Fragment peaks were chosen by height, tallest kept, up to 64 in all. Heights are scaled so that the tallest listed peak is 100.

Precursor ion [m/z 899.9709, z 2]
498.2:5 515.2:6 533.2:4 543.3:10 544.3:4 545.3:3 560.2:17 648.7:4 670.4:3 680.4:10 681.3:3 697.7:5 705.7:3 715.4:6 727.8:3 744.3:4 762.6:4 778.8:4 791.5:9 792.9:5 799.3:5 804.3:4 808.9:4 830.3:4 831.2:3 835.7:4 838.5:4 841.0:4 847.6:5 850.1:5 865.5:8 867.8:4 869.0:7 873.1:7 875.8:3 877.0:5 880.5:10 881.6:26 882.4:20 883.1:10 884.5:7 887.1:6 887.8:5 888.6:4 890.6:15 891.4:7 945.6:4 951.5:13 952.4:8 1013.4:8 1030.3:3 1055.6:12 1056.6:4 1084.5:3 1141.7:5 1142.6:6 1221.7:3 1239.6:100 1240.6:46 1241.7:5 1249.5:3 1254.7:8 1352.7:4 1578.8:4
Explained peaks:
1239.6 → y12
1240.6 → y12 M+1
560.2 → b5
951.5 → b9-H2O
1055.6 → y10
543.3 → b5-NH3
1254.7 → b12
715.4 → y7
1142.6 → y11
744.3 → b7
1578.8 → b15-NH3
544.3 → b5-NH3 M+1
1221.7 → y12-H2O
1084.5 → b10
545.3 → y5
Sequences that fit:
1) FANNLPSPQDVADLLGK (prob. 99%)
Modified residues: none
Molecular formula: C80H127N21O26
Monoisotopic mass: 1797.9261 Da
Intensity explained: 45%
Backbone bonds with an ion: 5 of 16
Protein match: glucan endo-1,3-beta-D-glucosidase (KP509_15G053700, A0A8T2T895)
Measured neutral mass: 1797.927 Da
Residues the ladder does not order: F1-L5, P8-D10, V11-A12, D13-K17

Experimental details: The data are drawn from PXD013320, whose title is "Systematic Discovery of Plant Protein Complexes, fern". The sample comes from Ceratopteris richardii. Sample conditions: run type: fraction series; material: frond extract; extract: native extract, size exclusion chromatography. For digestion, trypsin was used. Measurements were performed with Orbitrap Fusion as the instrument. The fragment scans are low resolution (about ±0.5 m/z).